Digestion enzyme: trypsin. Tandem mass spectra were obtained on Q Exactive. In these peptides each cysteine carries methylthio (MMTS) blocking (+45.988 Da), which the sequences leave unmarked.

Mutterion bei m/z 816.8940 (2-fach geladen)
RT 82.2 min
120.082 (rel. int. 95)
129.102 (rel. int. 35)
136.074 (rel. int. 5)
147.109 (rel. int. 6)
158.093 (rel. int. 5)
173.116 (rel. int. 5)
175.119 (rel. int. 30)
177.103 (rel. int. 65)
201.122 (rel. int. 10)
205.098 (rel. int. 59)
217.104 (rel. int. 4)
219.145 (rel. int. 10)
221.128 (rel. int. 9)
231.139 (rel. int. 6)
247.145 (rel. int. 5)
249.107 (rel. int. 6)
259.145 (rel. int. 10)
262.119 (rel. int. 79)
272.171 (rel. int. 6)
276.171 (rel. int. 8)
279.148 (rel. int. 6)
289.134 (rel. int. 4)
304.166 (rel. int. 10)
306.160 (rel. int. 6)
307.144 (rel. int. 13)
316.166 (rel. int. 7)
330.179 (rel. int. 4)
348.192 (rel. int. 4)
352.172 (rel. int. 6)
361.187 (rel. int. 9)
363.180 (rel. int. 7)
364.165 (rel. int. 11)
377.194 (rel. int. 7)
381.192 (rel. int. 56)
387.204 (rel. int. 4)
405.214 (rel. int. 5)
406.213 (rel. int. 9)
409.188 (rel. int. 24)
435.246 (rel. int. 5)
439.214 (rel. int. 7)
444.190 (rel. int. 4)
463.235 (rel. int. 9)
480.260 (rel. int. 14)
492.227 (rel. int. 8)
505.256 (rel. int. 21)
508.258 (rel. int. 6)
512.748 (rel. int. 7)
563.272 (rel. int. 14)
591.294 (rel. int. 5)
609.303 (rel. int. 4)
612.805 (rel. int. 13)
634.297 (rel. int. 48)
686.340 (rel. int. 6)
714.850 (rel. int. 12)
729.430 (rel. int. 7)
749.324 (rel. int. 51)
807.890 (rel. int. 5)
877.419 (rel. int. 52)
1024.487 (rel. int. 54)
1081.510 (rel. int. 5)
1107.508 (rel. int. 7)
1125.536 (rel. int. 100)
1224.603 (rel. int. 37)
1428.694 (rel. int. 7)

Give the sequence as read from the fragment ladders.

Precursor at m/z 816.8940 and 2+, hence neutral mass 1631.773 Da.

Series: y; read from: C-terminus; start: water plus a proton (19.018):
y1 175.119: +156.101 = R
y2 306.160: +131.041 = M
y3 377.194: +71.034 = A
y4 505.256: +128.062 = Q
y5 634.297: +129.041 = E
y6 749.324: +115.027 = D
y7 877.419: +128.095 = K
y8 1024.487: +147.068 = F
y9 1125.536: +101.049 = T
y10 1224.603: +99.067 = V
y12 1428.694: +204.091 = a gap, perhaps F + G
From the last y ion to the intact peptide (MH+): 204.09 = a gap, perhaps F + G

b series | from N-terminus | start H+ (1.007):
b2 205.098: +204.091 = a gap, perhaps F + G
b3 262.119: +57.021 = G
b4 409.188: +147.069 = F
b5 508.258: +99.070 = V
b6 609.303: +101.045 = T

Partial sequence: [204.091 Da]GFVTFKDEQAMR.

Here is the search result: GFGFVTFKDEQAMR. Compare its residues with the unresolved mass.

GF accounts for the 204.091 gap (calc. 204.090).
Its calculated mass is 1631.777 Da, and the precursor gives 1631.773.

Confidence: 0.99
Interpreted peaks: Imm-F 120.082; y1-NH3 158.093; y1 175.119; a2 177.103; int(VT) 201.122; b2 205.098; int(FV) 247.145; b3 262.119; int(FK) 276.171; y2-NH3 289.134; int(GFV) 304.166; y2 306.160; int(FVT-H2O) 330.179; int(FVT) 348.192; y3 377.194; a4 381.192; int(GFVT) 405.214; b4 409.188; y7²⁺ 439.214; a5 480.260; y4 505.256; b5 508.258; y8²⁺ 512.748; y9²⁺ 563.272; b6-H2O 591.294; b6 609.303; y10²⁺ 612.805; y5 634.297; y11²⁺ 686.340; y12²⁺ 714.850; y6 749.324; prec-H2O²⁺ 807.890; y7 877.419; y8 1024.487; y9 1125.536; y10 1224.603; y12 1428.694